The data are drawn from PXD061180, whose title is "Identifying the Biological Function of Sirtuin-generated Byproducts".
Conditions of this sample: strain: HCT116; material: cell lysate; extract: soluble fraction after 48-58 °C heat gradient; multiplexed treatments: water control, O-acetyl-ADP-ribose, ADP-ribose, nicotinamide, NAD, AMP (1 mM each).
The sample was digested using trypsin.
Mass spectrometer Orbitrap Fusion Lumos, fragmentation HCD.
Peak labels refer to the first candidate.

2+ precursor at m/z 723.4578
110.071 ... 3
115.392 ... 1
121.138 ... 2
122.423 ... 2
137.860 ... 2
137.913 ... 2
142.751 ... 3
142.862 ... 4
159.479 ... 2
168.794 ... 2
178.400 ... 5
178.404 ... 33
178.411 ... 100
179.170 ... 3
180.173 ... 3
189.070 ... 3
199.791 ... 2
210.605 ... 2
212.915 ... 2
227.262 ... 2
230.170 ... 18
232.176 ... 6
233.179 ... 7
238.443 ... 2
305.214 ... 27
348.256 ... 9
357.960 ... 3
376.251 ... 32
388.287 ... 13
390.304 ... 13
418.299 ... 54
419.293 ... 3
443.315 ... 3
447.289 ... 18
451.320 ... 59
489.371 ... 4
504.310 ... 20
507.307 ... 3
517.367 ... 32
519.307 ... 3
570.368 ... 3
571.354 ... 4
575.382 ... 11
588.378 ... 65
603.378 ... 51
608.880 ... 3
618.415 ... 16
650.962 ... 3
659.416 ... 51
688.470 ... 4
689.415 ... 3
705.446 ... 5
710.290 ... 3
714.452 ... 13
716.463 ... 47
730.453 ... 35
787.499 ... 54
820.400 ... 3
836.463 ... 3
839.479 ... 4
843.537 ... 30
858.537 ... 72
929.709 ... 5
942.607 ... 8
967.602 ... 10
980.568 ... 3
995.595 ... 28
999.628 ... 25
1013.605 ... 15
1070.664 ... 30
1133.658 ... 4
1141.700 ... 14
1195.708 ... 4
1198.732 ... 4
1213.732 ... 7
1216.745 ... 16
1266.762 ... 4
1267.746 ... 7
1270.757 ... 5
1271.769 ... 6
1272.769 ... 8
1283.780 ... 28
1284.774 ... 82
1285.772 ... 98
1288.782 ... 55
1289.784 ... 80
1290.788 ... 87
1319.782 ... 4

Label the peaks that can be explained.
mz,ion
451.320,y1
588.378,y2
659.416,y3
730.453,y4
843.537,y5
942.607,y6
999.628,y7
1070.664,y8
376.251,b1
447.289,b2
504.310,b3
603.378,b4
716.463,b5
787.499,b6
858.537,b7
995.595,b8
570.368,y2-H2O
571.354,y2-NH3
348.256,a1
419.293,a2
575.382,a4
688.470,a5
967.602,a8
714.452,prec-H2O 2+
110.071,immonium H
305.214,tag ion

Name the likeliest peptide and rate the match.
[+304.2071]-AAGVLAAHK[+304.2071]
Posterior probability: 0.99
Competing matches: -